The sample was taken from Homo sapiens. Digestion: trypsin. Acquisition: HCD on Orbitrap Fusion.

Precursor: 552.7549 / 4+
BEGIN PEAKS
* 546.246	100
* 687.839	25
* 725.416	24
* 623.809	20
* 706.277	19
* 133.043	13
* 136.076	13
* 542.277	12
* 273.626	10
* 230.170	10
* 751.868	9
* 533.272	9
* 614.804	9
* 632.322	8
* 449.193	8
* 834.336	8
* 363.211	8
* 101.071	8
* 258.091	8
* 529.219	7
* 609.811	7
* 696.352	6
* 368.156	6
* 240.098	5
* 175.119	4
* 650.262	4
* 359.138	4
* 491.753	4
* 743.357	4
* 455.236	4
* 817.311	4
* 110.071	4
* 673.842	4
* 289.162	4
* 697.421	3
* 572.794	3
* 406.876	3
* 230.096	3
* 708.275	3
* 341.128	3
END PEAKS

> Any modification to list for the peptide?
Yes, the following: a TMT 6/10/11-plex tag on K4, carbamidomethylation on C6, carbamidomethylation on C11 and carbamidomethylation on C13.

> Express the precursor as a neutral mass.
By the relation M = (m/z − 1.00728) × 4, M is 2206.990 Da.

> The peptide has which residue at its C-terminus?
R, that is, arginine.

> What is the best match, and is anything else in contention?
TEHK[TMT6plex]PC[Carbamidomethyl]TYQQC[Carbamidomethyl]PC[Carbamidomethyl]NR
Match confidence: firm
Alternatives: none

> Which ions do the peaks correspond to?
101.071: Imm-Q, 110.071: Imm-H, 133.043: Imm-C(cam), 136.076: Imm-Y, 175.119: y1, 230.096: int. PC[Carbamidomethyl]-CO, 230.170: intact tag, 258.091: int. PC[Carbamidomethyl], 273.626: y4++, 289.162: y2, 341.128: int. PC[Carbamidomethyl]T-H2O, 359.138: int. PC[Carbamidomethyl]T, 363.211: b4++, 368.156: b3, 449.193: y3, 491.753: b6++, 529.219: y4-NH3, 533.272: b7-H2O++, 542.277: b7++, 546.246: y4, 614.804: b8-H2O++, 623.809: b8++, 650.262: int. PC[Carbamidomethyl]TYQ, 687.839: b9++, 697.421: a4, 706.277: y5, 725.416: b4, 743.357: b10-NH3++, 751.868: b10++, 817.311: y6-NH3, 834.336: y6

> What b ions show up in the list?
b3, b4, b6, b7, b8, b9 and b10.

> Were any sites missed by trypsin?
Zero.

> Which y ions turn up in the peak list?
y1, y2, y3, y4, y5 and y6.